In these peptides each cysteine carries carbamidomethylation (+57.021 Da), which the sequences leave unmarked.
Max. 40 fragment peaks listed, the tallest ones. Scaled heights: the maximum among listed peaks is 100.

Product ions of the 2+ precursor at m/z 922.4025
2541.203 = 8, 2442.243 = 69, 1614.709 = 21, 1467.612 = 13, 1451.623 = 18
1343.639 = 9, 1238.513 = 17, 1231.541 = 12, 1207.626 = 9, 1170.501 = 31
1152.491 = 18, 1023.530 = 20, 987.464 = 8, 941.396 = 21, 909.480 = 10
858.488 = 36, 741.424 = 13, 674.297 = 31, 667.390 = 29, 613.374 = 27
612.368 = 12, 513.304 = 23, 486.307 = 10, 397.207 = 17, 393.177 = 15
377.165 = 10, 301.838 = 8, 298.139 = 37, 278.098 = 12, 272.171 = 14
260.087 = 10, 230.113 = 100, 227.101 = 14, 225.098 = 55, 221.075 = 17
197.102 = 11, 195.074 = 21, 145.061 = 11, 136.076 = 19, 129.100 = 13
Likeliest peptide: TQYGYDENKAPEAVGSN(deam) (98%)
Mods: deamidation on N17
Mass error: -0.2 ppm
Matched intensity: 42%
From protein: ACB domain-containing protein (SMACR_01001, A0A8S8ZKQ8)
Residues: 85-101
Neutral mass: 1842.790 Da
Residues the ladder does not order: T1-Q2, G4-Y5, D6-E7, N8-A10, P11-A13, S16-N17
Ion assignments:
221.075 → y2
278.098 → y3
377.165 → y4
674.297 → y7
987.464 → y10
1231.541 → y12
1451.623 → y14
230.113 → b2
393.177 → b3
1170.501 → b10
260.087 → y3-H2O
1152.491 → b10-H2O
298.139 → int APE
397.207 → int PEAV
136.076 → imm. Y

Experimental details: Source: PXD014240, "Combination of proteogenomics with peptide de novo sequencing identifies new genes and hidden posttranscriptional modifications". In terms of species, the sample is from Sordaria macrospora. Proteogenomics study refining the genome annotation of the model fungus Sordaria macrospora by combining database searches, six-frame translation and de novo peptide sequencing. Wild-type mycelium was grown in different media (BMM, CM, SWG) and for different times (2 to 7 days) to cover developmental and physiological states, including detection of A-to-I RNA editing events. The digest was prepared with trypsin.